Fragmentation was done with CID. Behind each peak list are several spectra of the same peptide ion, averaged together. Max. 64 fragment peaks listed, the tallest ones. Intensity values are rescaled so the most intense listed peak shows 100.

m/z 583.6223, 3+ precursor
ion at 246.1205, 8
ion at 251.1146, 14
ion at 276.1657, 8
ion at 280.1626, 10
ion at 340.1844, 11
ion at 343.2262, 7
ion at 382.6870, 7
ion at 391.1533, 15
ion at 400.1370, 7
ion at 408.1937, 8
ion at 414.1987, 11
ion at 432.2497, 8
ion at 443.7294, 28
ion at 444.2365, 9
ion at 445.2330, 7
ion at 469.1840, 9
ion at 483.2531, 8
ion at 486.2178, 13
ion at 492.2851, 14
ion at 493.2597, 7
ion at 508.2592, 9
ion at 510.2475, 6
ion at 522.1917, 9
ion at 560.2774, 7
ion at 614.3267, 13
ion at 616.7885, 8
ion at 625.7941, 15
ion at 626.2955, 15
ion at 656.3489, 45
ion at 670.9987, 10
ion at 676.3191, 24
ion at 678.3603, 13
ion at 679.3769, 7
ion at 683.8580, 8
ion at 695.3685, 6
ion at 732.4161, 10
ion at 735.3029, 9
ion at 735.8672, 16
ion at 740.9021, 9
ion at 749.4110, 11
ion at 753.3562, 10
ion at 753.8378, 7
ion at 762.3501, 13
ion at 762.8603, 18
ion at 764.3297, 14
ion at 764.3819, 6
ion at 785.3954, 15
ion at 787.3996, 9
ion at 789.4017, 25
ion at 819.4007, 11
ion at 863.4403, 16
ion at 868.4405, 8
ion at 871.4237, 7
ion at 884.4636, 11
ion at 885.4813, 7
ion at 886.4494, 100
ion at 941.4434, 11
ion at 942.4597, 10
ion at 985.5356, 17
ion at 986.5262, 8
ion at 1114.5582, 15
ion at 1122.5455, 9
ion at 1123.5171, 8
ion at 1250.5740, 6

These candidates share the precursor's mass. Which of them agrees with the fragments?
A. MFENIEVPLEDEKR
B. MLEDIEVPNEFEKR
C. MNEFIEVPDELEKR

A

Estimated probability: 99%
Fragment matches: y3 = 432.2497; y5 = 676.3191; y6 = 789.4017; y7 = 886.4494; y7++ = 443.7294; y8 = 985.5356; y8++ = 493.2597; y9 = 1114.5582; y10++ = 614.3267; y12++ = 735.8672; b4 = 522.1917; b6 = 764.3297; y7-H2O = 868.4405; a2 = 251.1146; PLE internal = 340.1844; FEN internal = 391.1533; ENIE internal = 486.2178; y7++ isotope = 444.2365; y8 isotope = 986.5262